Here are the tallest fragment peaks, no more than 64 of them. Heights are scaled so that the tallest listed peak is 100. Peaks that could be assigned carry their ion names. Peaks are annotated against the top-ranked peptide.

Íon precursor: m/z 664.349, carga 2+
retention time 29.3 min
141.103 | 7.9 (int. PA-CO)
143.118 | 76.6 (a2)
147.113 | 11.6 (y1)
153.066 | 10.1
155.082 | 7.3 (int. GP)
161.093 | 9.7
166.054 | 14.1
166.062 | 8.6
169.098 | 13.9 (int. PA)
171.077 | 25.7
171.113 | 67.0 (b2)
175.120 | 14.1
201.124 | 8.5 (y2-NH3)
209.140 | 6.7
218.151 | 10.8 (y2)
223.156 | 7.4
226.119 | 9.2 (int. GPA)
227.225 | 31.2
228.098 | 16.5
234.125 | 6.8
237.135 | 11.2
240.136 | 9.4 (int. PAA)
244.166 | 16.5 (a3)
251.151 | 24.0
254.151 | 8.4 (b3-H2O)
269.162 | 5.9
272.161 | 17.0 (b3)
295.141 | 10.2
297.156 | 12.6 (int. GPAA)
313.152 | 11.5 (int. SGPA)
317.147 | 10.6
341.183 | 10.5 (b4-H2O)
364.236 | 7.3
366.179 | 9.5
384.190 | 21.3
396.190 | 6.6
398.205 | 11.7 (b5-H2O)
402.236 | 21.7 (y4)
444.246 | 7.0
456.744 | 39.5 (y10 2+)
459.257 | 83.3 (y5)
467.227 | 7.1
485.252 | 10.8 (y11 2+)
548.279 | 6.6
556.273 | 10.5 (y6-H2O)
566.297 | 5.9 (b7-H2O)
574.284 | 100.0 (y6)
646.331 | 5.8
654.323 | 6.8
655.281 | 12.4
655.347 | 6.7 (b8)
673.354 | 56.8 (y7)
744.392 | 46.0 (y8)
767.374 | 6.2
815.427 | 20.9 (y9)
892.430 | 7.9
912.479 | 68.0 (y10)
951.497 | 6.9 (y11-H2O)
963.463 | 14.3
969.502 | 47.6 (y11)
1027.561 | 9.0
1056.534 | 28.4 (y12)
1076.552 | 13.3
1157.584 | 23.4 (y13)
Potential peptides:
  AVTSGPAAVN(+0.98)GPSAK 0.99
Molecular formula: C56H94N16O21 | Calculated monoisotopic mass: 1326.6779 Da | Share of listed intensity explained: 71% | Backbone bonds with an ion: 12 of 14 | Organism: Danio rerio | Order taken from the database: A1-V2, P12-S13

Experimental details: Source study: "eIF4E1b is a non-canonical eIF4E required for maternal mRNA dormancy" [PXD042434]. Species of origin: Danio rerio. The digestion used trypsin. The fragmentation method was HCD.